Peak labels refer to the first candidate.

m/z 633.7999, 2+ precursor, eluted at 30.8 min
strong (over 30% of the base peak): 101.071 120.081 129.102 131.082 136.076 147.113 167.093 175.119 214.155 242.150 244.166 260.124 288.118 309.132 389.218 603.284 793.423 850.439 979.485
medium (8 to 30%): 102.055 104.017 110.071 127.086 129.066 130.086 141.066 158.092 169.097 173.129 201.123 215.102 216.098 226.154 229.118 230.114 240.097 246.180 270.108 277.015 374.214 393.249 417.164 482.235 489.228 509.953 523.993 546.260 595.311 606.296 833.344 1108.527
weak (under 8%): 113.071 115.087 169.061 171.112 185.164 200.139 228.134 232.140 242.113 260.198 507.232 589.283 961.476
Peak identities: 175.119 [y1] | 232.140 [y2] | 482.235 [y4] | 595.311 [y5] | 793.423 [y7] | 850.439 [y8] | 979.485 [y9] | 1108.527 [y10] | 288.118 [b2] | 417.164 [b3] | 158.092 [y1-NH3] | 961.476 [y9-H2O] | 546.260 [y10-NH3^2+] | 270.108 [b2-H2O] | 131.082 [a1] | 260.124 [a2] | 102.055 [imm(E)] | 136.076 [imm(Y)]
Best candidate: (cam)-TEEGPTLSYGR, probability 80%; TE(cam)EGPTLSYGR, probability 5%
The fragments leave the site open.
Precursor neutral mass: 1265.585 Da

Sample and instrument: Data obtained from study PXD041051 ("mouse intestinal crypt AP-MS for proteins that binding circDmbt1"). Taxon: Mus musculus. Conditions of this sample: material: intestinal crypt protein extract; treatment: circDmbt1 RNA probe pull-down; extract: biotin RNA probe pull-down eluate. The digesting enzyme was trypsin. The instrument was Q Exactive, and the fragmentation method was HCD.